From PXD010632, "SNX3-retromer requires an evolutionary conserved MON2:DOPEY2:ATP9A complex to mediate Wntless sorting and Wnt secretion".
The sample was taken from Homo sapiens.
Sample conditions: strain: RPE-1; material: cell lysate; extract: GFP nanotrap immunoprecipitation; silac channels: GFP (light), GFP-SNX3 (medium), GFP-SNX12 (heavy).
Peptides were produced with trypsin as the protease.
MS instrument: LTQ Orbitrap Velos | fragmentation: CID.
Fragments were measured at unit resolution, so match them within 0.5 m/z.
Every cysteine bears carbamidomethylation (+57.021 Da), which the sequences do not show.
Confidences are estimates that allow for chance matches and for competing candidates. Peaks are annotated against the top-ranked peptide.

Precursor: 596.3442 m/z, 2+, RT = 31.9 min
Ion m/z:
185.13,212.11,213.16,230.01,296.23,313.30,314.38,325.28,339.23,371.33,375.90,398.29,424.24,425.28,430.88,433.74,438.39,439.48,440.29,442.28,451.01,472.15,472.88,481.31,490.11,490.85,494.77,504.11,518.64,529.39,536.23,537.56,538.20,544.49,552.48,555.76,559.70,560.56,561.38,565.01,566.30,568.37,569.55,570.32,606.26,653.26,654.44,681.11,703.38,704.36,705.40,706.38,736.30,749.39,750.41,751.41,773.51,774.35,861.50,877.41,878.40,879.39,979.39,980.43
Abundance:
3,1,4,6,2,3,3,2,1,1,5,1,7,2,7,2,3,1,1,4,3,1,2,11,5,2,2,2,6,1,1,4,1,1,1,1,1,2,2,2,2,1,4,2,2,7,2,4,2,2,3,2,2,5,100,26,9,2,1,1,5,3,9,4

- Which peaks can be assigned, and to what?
  - 438.39: y(4)
- 566.30: y(5)
- 653.26: y(6)
- 750.41: y(7)
- 375.90: y(7)²⁺
- 878.40: y(8)
- 979.39: y(9)
- 213.16: b(2)
- 442.28: b(4)
- 481.31: y(9)-H2O²⁺
- 424.24: b(4)-H2O
- 185.13: a(2)
- 439.48: y(4)+i
- 654.44: y(6)+i
- 751.41: y(7)+i
- 879.39: y(8)+i
- 980.43: y(9)+i

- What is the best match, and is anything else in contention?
  * VLTQPSQSAVR[+6.0201], probability 99%

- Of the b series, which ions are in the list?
  b2 and b4.

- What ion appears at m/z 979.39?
  m/z 979.39 corresponds to y(9), i.e. the last 9 residues (TQPSQSAVR), charge 1+.